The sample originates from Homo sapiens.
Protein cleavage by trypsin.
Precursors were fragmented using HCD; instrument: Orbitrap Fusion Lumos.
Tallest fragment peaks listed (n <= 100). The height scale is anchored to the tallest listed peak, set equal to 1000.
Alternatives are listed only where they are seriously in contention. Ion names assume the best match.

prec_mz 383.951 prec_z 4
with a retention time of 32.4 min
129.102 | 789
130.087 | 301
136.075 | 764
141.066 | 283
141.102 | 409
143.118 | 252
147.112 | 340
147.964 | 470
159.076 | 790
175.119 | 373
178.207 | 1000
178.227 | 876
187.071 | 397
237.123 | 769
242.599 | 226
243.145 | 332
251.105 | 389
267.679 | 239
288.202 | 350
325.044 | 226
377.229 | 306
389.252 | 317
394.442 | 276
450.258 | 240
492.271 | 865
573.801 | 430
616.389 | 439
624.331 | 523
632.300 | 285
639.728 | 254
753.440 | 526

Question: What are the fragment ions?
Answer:
  129.102 y1-H2O
  130.087 y1-NH3
  136.075 imm Y
  147.112 y1
  159.076 a2
  187.071 b2
  377.229 y5^2
  492.271 y7^2
  573.801 y8^2
  616.389 y4
  624.331 y9^2
  753.440 y5

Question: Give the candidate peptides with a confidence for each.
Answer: DAVTYTEHAK(gg)RK
Probability: 0.98

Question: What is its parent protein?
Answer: Histone H4 (H4C1, P62805), residues 69 to 80.